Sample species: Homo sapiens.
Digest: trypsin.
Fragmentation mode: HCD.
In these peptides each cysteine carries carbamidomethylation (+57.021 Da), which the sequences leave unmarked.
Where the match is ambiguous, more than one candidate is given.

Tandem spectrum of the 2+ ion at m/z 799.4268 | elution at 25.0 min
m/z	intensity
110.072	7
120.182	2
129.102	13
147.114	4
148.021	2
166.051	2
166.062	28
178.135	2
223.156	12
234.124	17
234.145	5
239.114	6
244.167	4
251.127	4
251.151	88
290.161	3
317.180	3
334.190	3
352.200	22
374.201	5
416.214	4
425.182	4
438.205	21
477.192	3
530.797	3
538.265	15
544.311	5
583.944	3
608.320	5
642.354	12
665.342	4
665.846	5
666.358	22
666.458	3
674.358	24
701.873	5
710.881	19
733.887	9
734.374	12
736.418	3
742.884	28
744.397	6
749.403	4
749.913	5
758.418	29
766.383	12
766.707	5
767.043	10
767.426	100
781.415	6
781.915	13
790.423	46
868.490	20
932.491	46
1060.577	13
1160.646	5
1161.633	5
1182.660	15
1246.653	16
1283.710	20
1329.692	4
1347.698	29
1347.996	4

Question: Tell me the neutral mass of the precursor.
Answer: Neutral mass: 1596.839 Da; formula: (m/z − 1.00728) × 2.

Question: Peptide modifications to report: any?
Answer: Yes, specifically oxidation on M13.

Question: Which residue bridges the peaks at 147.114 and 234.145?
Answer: Peak-to-peak difference 87.031; matches serine (S), residue mass 87.032.

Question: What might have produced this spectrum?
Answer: IHTGEKPLNGIGM(+15.99)SK - very strong

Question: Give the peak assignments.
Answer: 110.07 imm(H); 129.10 y1-H2O; 147.11 y1; 223.16 a2; 234.15 y2; 239.11 int(HT); 251.15 b2; 334.19 b3-H2O; 352.20 b3; 416.21 int(TGEK); 425.18 int(HTGE); 438.21 y4; 530.80 y10++; 538.27 b5; 544.31 y6-CH4SO; 642.35 y13-CH4SO++; 665.34 y13-H2O++; 665.85 y13-NH3++; 666.36 b6; 674.36 y13++; 710.88 y14-CH4SO++; 734.37 y14-NH3++; 742.88 y14++; 767.43 prec-CH4SO++; 790.42 prec-H2O++; 868.49 y9-CH4SO; 932.49 y9; 1060.58 y10; 1160.65 b11; 1182.66 y12-CH4SO; 1246.65 y12; 1329.69 y13-H2O; 1347.70 y13

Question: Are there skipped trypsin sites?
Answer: Count: 0.

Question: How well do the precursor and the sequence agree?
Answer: Referenced to the computed m/z of 799.4220, the error is +6.0 ppm.

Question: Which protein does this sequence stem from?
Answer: Zinc finger protein 3 (ZNF3, P17036), residues 417 to 431.